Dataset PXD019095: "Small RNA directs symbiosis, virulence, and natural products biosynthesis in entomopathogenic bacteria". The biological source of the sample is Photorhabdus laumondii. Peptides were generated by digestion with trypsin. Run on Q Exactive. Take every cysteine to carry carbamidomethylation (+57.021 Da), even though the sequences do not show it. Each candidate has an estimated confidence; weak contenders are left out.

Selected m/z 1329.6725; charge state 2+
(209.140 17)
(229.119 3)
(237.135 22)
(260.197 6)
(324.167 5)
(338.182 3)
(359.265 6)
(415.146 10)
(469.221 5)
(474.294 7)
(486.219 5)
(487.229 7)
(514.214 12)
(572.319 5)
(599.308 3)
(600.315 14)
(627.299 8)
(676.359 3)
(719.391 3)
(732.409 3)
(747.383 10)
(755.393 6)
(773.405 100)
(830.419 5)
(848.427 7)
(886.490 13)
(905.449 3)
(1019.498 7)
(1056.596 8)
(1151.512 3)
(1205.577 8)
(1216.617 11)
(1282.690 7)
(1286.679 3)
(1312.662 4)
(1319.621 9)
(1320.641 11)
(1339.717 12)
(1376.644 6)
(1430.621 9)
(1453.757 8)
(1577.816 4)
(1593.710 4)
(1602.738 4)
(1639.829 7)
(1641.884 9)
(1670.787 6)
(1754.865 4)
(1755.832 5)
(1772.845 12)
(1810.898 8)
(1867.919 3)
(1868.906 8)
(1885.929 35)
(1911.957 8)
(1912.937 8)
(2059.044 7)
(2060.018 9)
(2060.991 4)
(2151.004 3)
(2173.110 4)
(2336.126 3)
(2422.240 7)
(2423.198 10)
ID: HVSYLFTGNWNGPEGLIPSDDVLK - 90%
Modified residues: none
Formula: C122H180N30O37
Calculated monoisotopic mass: 2657.3126 Da
Precursor error: +6.7 ppm
Bond coverage: 18 of 23
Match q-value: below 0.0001
Protein match: RpoE-regulated lipoprotein (GPY51_03030, A0A6L9JGC6)
Species: Photorhabdus laumondii
Neutral mass: 2657.330 Da
Matched peaks:
260.197 → y2
359.265 → y3
474.294 → y4
676.359 → y6
773.405 → y7
886.490 → y8
1056.596 → y10
1282.690 → y12
1339.717 → y13
1453.757 → y14
1639.829 → y15
1810.898 → y17
1911.957 → y18
237.135 → b2
324.167 → b3
487.229 → b4
600.315 → b5
747.383 → b6
848.427 → b7
905.449 → b8
1019.498 → b9
1205.577 → b10
1319.621 → b11
1376.644 → b12
1602.738 → b14
1772.845 → b16
1885.929 → b17
755.393 → y7-H2O
469.221 → b4-H2O
830.419 → b7-H2O
1755.832 → b16-NH3
1867.919 → b17-H2O
1868.906 → b17-NH3
209.140 → a2
572.319 → a5
719.391 → a6
415.146 → PSDD internal
514.214 → PSDDV internal
627.299 → PSDDVL internal
1320.641 → b11 isotope
1912.937 → y18 isotope